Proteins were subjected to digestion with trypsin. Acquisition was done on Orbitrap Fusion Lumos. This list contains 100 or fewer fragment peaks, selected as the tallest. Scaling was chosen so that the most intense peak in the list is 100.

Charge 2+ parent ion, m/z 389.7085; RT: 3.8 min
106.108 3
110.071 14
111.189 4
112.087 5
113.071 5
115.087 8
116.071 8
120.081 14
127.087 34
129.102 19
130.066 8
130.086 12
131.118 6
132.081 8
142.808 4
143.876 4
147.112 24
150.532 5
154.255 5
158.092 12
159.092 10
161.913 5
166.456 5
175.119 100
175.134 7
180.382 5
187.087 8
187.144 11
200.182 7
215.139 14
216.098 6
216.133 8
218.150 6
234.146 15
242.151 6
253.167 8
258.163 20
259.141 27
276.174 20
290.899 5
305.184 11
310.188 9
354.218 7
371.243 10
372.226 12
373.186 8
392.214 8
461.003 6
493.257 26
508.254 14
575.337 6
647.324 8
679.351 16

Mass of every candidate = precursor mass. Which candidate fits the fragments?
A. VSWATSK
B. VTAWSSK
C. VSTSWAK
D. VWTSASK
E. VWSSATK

Answer: D
Totals of matched b and y ions: 4 for A, 3 for B, 3 for C, 6 for D and 4 for E.

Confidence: 99%
Annotated peaks: y1 at 147.112; y2 at 234.146; y3 at 305.184; y4 at 392.214; y5 at 493.257; y6 at 679.351; y1-H2O at 129.102; y1-NH3 at 130.086; y2-H2O at 216.133; a2 at 258.163; Imm-W at 159.092